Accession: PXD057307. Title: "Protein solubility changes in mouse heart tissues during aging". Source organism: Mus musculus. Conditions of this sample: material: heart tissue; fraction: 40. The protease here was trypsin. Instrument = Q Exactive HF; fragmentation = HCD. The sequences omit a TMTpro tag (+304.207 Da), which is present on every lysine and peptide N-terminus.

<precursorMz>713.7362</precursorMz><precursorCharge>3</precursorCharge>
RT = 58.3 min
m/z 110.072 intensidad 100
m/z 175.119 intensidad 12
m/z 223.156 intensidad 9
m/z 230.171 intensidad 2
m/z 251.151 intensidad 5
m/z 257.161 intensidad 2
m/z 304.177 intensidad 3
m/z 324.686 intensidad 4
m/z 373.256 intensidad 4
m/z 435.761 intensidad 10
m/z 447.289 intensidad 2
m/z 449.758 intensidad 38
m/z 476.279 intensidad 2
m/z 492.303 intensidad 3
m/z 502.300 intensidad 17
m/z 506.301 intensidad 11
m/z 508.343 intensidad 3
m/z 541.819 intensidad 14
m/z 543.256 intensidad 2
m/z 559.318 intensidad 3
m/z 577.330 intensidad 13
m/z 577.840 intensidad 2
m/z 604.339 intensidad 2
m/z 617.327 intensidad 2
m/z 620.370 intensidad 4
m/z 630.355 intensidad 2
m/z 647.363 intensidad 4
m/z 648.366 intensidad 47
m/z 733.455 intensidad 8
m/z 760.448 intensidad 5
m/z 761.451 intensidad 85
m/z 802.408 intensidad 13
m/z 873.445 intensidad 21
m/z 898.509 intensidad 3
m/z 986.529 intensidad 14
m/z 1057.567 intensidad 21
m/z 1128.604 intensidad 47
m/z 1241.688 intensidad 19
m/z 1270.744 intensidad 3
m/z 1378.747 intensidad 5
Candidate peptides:
* GNTALHIAALAGQDEVVR	0.99
Formula: C86[13C]7H156N26[15N]2O29; Precursor mass error: +4.6 ppm; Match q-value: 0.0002; Protein: Ankyrin-1 (Ank1, Q02357); Protein positions: 74-91; Taxon: Mus musculus; Precursor neutral mass: 2138.187 Da; Order taken from the database: G1-N2, G12-Q13
What each peak is:
ion	m/z
y1	175.119
y3	373.256
y4	502.300
y5	617.327
y7	802.408
y8	873.445
y9	986.529
y10	1057.567
y11	1128.604
y12	1241.688
y13	1378.747
b2	476.279
b3	577.330
b4	648.366
b5	761.451
b6	898.509
b6 2+	449.758
b7 2+	506.301
b8 2+	541.819
y2-NH3	257.161
b3-H2O	559.318
b4-H2O	630.355
a4	620.370
a5	733.455
LH-CO internal	223.156
LH internal	251.151
H immonium	110.072